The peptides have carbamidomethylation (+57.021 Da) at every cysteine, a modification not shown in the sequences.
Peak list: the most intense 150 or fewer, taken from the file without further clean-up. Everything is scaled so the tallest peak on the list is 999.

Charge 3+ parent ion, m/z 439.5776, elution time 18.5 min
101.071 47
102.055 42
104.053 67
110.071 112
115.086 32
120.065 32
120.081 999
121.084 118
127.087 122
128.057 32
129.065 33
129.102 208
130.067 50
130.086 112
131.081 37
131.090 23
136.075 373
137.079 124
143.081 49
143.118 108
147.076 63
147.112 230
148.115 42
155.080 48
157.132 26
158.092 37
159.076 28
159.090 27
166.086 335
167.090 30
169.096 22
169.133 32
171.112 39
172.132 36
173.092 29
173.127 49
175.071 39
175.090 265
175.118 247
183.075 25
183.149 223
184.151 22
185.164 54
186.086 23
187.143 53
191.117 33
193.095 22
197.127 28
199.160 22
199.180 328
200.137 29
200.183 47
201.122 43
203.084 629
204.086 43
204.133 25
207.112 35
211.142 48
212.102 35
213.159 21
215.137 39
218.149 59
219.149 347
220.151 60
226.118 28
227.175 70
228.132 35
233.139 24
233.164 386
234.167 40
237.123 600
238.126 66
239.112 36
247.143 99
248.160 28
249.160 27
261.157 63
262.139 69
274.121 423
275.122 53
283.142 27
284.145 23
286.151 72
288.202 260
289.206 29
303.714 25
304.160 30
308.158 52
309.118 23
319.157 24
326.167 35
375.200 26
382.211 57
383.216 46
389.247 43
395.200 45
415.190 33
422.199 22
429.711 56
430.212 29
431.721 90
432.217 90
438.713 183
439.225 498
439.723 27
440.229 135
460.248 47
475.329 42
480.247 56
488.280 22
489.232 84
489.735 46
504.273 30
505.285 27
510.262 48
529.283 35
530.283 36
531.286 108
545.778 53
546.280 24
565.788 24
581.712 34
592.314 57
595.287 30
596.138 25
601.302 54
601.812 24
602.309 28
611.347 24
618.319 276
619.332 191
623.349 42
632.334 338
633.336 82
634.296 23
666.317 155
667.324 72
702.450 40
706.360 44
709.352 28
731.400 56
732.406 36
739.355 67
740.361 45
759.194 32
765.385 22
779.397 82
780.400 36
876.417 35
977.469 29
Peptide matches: {"LIITHSQYVDK": "90%"}
Calculated monoisotopic mass: 1315.7136 Da | Intensity explained: 16% | Bonds covered: 6 of 10 | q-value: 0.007 | Order not fixed by the main ion series: S6-V9
Matched peaks: [(147.112, "y(1)"), (262.139, "y(2)"), (739.355, "y(6)"), (876.417, "y(7)"), (977.469, "y(8)"), (489.232, "y(8)^2+"), (545.778, "y(9)^2+"), (227.175, "b(2)"), (129.102, "y(1)-H2O"), (130.086, "y(1)-NH3"), (429.711, "y(7)-H2O^2+"), (199.180, "a(2)"), (101.071, "imm. Q"), (110.071, "imm. H"), (136.075, "imm. Y"), (131.090, "y(1)-NH3 isotope"), (148.115, "y(1) isotope"), (200.183, "a(2) isotope"), (430.212, "y(7)-H2O^2+ isotope"), (489.735, "y(8)^2+ isotope"), (546.280, "y(9)^2+ isotope"), (740.361, "y(6) isotope")]

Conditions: Taxon: Arabidopsis thaliana. Conditions of this sample: material: anthers; time: flower stage 12-15; genotype: QQS overexpression (35S:QQS-GFP); extract: anti-GFP immunoprecipitation. The digestion used trypsin. Instrument: LTQ; fragmentation: HCD.